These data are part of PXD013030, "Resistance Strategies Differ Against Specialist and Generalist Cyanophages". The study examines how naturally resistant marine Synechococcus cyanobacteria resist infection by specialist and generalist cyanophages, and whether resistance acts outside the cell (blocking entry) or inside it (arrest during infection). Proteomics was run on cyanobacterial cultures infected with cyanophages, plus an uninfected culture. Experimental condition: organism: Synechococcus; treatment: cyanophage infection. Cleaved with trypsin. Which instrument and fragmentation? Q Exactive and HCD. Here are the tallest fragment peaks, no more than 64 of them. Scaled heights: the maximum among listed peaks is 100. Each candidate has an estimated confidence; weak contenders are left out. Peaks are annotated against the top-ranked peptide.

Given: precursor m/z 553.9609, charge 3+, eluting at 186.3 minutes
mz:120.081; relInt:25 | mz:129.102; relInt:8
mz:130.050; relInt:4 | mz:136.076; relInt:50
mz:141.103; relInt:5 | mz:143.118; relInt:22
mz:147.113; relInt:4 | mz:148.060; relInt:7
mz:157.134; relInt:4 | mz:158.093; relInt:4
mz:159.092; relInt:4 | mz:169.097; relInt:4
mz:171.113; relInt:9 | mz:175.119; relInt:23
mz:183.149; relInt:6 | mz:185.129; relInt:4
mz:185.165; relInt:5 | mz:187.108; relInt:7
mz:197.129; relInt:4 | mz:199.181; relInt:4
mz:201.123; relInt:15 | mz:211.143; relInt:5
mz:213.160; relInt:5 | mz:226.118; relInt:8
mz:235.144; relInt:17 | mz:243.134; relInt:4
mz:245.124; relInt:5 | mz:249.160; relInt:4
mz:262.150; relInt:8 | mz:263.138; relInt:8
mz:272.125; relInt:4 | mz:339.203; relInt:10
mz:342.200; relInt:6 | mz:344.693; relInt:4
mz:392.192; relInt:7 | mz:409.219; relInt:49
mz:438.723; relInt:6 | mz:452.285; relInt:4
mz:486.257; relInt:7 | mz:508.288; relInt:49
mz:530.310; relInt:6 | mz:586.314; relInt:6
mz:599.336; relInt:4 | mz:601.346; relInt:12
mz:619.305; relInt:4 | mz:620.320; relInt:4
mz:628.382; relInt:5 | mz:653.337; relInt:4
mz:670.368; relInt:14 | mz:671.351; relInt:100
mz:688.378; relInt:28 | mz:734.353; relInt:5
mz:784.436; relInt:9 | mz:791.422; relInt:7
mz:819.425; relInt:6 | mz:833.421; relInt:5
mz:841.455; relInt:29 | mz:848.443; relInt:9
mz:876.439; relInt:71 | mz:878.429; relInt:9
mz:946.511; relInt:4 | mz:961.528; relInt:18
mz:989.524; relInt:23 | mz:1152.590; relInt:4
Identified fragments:
175.119 → y1+
262.150 → y2+
409.219 → y3+
508.288 → y4+
671.351 → y5+
784.436 → y6+
841.455 → y7+
530.310 → b4+
601.346 → b5+
688.378 → b6+
344.693 → b6++
819.425 → b7+
876.439 → b8+
438.723 → b8++
989.524 → b9+
1152.590 → b10+
158.093 → y1-NH3+
245.124 → y2-NH3+
392.192 → y3-NH3+
653.337 → y5-H2O+
670.368 → b6-H2O+
486.257 → b9-H2O++
791.422 → a7+
848.443 → a8+
961.528 → a9+
143.118 → int. GI-CO
157.134 → int. LA-CO
171.113 → int. GI
185.129 → int. LA
235.144 → int. YV-CO
263.138 → int. YV
120.081 → imm(F)
136.076 → imm(Y)
Possible peptides:
1. RPYLASMGIYVFSR: 99%
Elemental formula: C77H118N20O19S
Mass error: +0.4 ppm
Bonds covered: 10 of 13
Measured neutral mass: 1658.861 Da
Residues the ladder does not order: R1-L4